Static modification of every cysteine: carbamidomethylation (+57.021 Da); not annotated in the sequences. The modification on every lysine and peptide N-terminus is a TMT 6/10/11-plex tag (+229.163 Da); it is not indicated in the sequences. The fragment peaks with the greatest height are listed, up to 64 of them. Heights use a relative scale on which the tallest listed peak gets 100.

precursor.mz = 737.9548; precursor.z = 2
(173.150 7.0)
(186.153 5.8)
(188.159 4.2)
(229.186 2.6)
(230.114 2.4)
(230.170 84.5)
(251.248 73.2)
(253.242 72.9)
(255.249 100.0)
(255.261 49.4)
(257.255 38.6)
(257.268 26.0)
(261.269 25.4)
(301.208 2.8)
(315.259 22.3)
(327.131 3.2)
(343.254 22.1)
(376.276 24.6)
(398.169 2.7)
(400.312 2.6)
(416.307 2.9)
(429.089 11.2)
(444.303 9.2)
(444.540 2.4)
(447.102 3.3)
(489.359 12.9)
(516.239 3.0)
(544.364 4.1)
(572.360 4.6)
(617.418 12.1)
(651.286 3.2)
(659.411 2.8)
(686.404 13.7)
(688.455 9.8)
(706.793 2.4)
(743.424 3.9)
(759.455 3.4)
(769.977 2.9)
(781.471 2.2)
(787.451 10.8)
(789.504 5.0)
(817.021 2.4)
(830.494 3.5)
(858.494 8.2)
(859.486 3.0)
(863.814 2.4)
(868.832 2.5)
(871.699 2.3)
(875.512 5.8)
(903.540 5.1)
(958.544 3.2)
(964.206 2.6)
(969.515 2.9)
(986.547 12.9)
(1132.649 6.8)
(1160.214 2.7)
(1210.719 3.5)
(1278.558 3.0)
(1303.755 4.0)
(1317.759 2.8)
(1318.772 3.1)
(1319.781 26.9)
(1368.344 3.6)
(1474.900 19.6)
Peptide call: ITQNTAQIK
P(correct): 99%
Mods: only the fixed ones; Chemical formula: C59[13C]8H117N15[15N]2O19; Precursor mass error: +2.0 ppm; Cleavages seen: 8 of 8; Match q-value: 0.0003; Organism: Cyprinodon variegatus
Fragment annotation: y1 (376.276) | y2 (489.359) | y3 (617.418) | y4 (688.455) | y5 (789.504) | y6 (903.540) | y8 (1132.649) | b1 (343.254) | b2 (444.303) | b3 (572.360) | b4 (686.404) | b5 (787.451) | b6 (858.494) | b7 (986.547) | b7-NH3 (969.515) | a1 (315.259) | a2 (416.307) | a3 (544.364) | a5 (759.455) | a6 (830.494) | parent (1474.900) | intact tag (230.170)

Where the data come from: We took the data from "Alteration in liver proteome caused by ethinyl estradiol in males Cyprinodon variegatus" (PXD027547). The sample was prepared from Cyprinodon variegatus. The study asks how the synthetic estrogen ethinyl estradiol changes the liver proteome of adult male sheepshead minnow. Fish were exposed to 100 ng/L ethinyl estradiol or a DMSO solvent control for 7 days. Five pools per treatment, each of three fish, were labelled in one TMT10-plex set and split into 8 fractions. Experimental condition: run type: fraction series; material: liver; sex: male; TMT mix: 5 ethinyl estradiol 100 ng/L pools and 5 solvent control (DMSO) pools; time: 7 days exposure. The digest was prepared with trypsin. Data acquired on LTQ Orbitrap Elite.